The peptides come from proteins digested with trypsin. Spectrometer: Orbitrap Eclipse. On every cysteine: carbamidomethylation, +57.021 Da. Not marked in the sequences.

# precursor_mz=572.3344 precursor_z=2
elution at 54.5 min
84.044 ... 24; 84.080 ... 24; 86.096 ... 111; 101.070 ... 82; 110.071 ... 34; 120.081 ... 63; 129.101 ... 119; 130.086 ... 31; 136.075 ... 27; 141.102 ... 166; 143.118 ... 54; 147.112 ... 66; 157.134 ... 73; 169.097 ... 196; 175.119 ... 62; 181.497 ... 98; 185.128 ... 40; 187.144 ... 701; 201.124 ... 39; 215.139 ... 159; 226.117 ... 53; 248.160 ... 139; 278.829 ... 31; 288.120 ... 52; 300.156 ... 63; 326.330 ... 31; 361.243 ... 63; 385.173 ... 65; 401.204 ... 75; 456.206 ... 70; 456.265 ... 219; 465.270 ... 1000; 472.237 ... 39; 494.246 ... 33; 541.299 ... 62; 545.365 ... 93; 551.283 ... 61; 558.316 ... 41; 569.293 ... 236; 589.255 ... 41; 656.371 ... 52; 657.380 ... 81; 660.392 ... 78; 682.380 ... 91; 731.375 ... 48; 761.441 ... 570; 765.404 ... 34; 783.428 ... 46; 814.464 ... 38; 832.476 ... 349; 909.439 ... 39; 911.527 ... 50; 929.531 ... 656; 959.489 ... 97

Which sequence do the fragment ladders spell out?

The precursor m/z of 572.3344 at charge 2+ translates to a neutral mass of 1142.654 Da.

With water plus a proton (19.018) as the starting point, the y ladder from the C-terminus reads:
y1 147.112: +128.094 = K
y2 248.160: +101.048 = T
y3 361.243: +113.083 = L/I
y5 545.365: +184.122 = a gap that fits A + L/I (order open)
y6 660.392: +115.027 = D
y7 761.441: +101.049 = T
y8 832.476: +71.035 = A
y9 929.531: +97.055 = P
MH+ - last y ion: 214.13 = a gap that fits L/I + T (order open)

b series, read from the N-terminus, beginning at a proton (1.007):
b2 215.139: +214.132 = a gap that fits L/I + T (order open)
b? 783.428: +568.289 = residues not identified by this step
Step from the last b ion to MH+ less water: 342.22 = residues not identified by this step

That gives [214.132]PATD[184.122]LTK; these steps do not settle the rest. Mass does not tell L from I, so L stands for either.

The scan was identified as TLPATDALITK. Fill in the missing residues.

214.132 Da is TL, whose residues add up to 214.132.
184.122 Da is AL, whose residues add up to 184.121.
The whole peptide comes to 1142.655 Da, against 1142.654 measured.

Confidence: confident
Fragment annotation:
y9^2 465.270
a2 187.144
y9 929.531
y7 761.441
y8 832.476
PATDAL internal 569.293
y9-H2O^2 456.265
PA internal 169.097
PA-CO internal 141.102
b2 215.139
y2 248.160
y1-H2O 129.101
imm. L/I 86.096
y5 545.365
y6 660.392
TDAL internal 401.204
AL-CO internal 157.134
PATDA internal 456.206
y1 147.112
PATD internal 385.173
DAL internal 300.156
y3 361.243
ATD internal 288.120
y9-H2O 911.527
b8 783.428
AL internal 185.128
y8-H2O 814.464
b8-H2O 765.404
y1-NH3 130.086
imm. K-NH3 84.080